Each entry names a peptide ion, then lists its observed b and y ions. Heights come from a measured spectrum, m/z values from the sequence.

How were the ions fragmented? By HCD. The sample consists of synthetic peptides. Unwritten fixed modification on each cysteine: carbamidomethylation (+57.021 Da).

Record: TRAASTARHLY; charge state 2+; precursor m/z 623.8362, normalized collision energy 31
mz = 182.081 rel = 14 ion = y1
mz = 258.156 rel = 27 ion = b2
mz = 295.165 rel = 7 ion = y2
mz = 329.193 rel = 7 ion = b3
mz = 400.230 rel = 6 ion = b4
mz = 408.228 rel = 39 ion = b8^2
mz = 432.224 rel = 45 ion = y3
mz = 476.757 rel = 24 ion = b9^2
mz = 495.262 rel = 9 ion = y9^2
mz = 533.299 rel = 100 ion = b10^2
mz = 573.312 rel = 12 ion = y10^2
mz = 659.347 rel = 10 ion = b7
mz = 659.362 rel = 10 ion = y5
mz = 815.448 rel = 21 ion = b8
mz = 847.442 rel = 18 ion = y7
mz = 918.479 rel = 17 ion = y8
mz = 989.516 rel = 67 ion = y9

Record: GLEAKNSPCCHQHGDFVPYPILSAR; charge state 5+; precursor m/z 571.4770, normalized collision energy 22
mz = 171.113 rel = 2 ion = b2
mz = 175.119 rel = 1 ion = y1
mz = 223.640 rel = 5 ion = y4^2
mz = 246.156 rel = 2 ion = y2
mz = 328.708 rel = 64 ion = y6^2
mz = 333.188 rel = 24 ion = y3
mz = 446.272 rel = 90 ion = y4
mz = 458.766 rel = 2 ion = y8^2
mz = 559.356 rel = 24 ion = y5
mz = 564.572 rel = 2 ion = b15^3
mz = 613.595 rel = 18 ion = b16^3
mz = 646.618 rel = 100 ion = b17^3
mz = 656.409 rel = 40 ion = y6
mz = 678.969 rel = 46 ion = b18^3
mz = 700.362 rel = 2 ion = b7
mz = 718.672 rel = 1 ion = y18^3
mz = 733.323 rel = 72 ion = b19^3
mz = 765.674 rel = 3 ion = b20^3
mz = 803.369 rel = 2 ion = b21^3
mz = 919.888 rel = 5 ion = b16^2
mz = 969.423 rel = 35 ion = b17^2
mz = 1099.481 rel = 2 ion = b19^2

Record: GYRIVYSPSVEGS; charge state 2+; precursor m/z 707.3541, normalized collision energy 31
mz = 106.050 rel = 27 ion = y1
mz = 163.071 rel = 16 ion = y2
mz = 292.114 rel = 23 ion = y3
mz = 377.193 rel = 15 ion = b3
mz = 420.224 rel = 5 ion = b7^2
mz = 468.751 rel = 10 ion = b8^2
mz = 490.277 rel = 11 ion = b4
mz = 512.267 rel = 14 ion = b9^2
mz = 575.267 rel = 28 ion = y6
mz = 589.346 rel = 37 ion = b5
mz = 626.322 rel = 6 ion = b11^2
mz = 654.833 rel = 8 ion = b12^2
mz = 662.299 rel = 17 ion = y7
mz = 752.409 rel = 55 ion = b6
mz = 839.441 rel = 100 ion = b7
mz = 936.494 rel = 4 ion = b8
mz = 1023.526 rel = 67 ion = b9
mz = 1122.594 rel = 73 ion = b10
mz = 1251.637 rel = 16 ion = b11

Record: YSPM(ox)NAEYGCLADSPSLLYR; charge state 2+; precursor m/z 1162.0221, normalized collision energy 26
mz = 175.119 rel = 6 ion = y1
mz = 251.103 rel = 1 ion = b2
mz = 338.182 rel = 9 ion = y2
mz = 451.266 rel = 7 ion = y3
mz = 495.191 rel = 3 ion = b4
mz = 564.350 rel = 2 ion = y4
mz = 609.234 rel = 2 ion = b5
mz = 651.382 rel = 1 ion = y5
mz = 680.271 rel = 7 ion = b6
mz = 748.435 rel = 19 ion = y6
mz = 809.313 rel = 7 ion = b7
mz = 835.467 rel = 22 ion = y7
mz = 950.494 rel = 12 ion = y8
mz = 972.377 rel = 7 ion = b8
mz = 1021.531 rel = 14 ion = y9
mz = 1029.398 rel = 3 ion = b9
mz = 1036.974 rel = 100 ion = y18^2
mz = 1080.490 rel = 4 ion = y19^2
mz = 1134.615 rel = 7 ion = y10
mz = 1189.429 rel = 2 ion = b10
mz = 1294.646 rel = 5 ion = y11
mz = 1302.513 rel = 2 ion = b11
mz = 1351.667 rel = 18 ion = y12
mz = 1373.550 rel = 2 ion = b12
mz = 1488.577 rel = 3 ion = b13
mz = 1514.731 rel = 11 ion = y13
mz = 1575.609 rel = 1 ion = b14
mz = 1643.773 rel = 5 ion = y14
mz = 1714.811 rel = 1 ion = y15
mz = 1828.853 rel = 1 ion = y16

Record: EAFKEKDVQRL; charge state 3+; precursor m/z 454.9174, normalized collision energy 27
mz = 132.102 rel = 1 ion = y1
mz = 201.087 rel = 10 ion = b2
mz = 258.169 rel = 4 ion = y4^2
mz = 288.203 rel = 6 ion = y2
mz = 315.682 rel = 3 ion = y5^2
mz = 367.198 rel = 1 ion = b6^2
mz = 379.730 rel = 10 ion = y6^2
mz = 416.262 rel = 50 ion = y3
mz = 424.711 rel = 3 ion = b7^2
mz = 444.251 rel = 22 ion = y7^2
mz = 476.250 rel = 1 ion = b4
mz = 508.298 rel = 51 ion = y8^2
mz = 515.330 rel = 42 ion = y4
mz = 581.833 rel = 100 ion = y9^2
mz = 605.293 rel = 3 ion = b5
mz = 616.325 rel = 16 ion = b10^2
mz = 617.351 rel = 33 ion = y10^2
mz = 630.357 rel = 45 ion = y5
mz = 733.388 rel = 3 ion = b6
mz = 758.452 rel = 6 ion = y6
mz = 848.415 rel = 1 ion = b7
mz = 887.495 rel = 8 ion = y7

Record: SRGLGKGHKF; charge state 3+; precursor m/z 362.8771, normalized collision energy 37
mz = 151.085 rel = 12 ion = b3^2
mz = 166.086 rel = 86 ion = y1
mz = 216.124 rel = 10 ion = y3^2
mz = 244.140 rel = 52 ion = b2
mz = 294.181 rel = 63 ion = y2
mz = 301.162 rel = 100 ion = b3
mz = 397.225 rel = 45 ion = b8^2
mz = 414.246 rel = 27 ion = b4
mz = 471.267 rel = 68 ion = b5
mz = 599.362 rel = 27 ion = b6
mz = 656.384 rel = 14 ion = b7

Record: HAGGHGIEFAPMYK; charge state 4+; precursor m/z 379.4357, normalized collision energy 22
mz = 147.113 rel = 2 ion = y1
mz = 209.103 rel = 3 ion = b2
mz = 230.606 rel = 2 ion = b5^2
mz = 259.117 rel = 28 ion = b6^2
mz = 269.638 rel = 15 ion = y4^2
mz = 310.176 rel = 5 ion = y2
mz = 315.659 rel = 28 ion = b7^2
mz = 380.180 rel = 100 ion = b8^2
mz = 441.217 rel = 4 ion = y3
mz = 453.714 rel = 21 ion = b9^2
mz = 460.205 rel = 4 ion = b5
mz = 489.233 rel = 3 ion = b10^2
mz = 517.227 rel = 9 ion = b6
mz = 538.269 rel = 16 ion = y4
mz = 630.311 rel = 3 ion = b7
mz = 759.353 rel = 2 ion = b8

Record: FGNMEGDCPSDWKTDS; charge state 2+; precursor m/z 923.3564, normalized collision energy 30
mz = 205.097 rel = 20 ion = b2
mz = 221.077 rel = 5 ion = y2
mz = 319.140 rel = 100 ion = b3
mz = 322.124 rel = 11 ion = y3
mz = 450.219 rel = 54 ion = y4
mz = 579.223 rel = 9 ion = b5
mz = 636.299 rel = 40 ion = y5
mz = 911.302 rel = 7 ion = b8
mz = 935.411 rel = 60 ion = y8
mz = 1095.441 rel = 25 ion = y9
mz = 1210.414 rel = 12 ion = b11
mz = 1267.490 rel = 50 ion = y11
mz = 1396.532 rel = 24 ion = y12
mz = 1527.573 rel = 8 ion = y13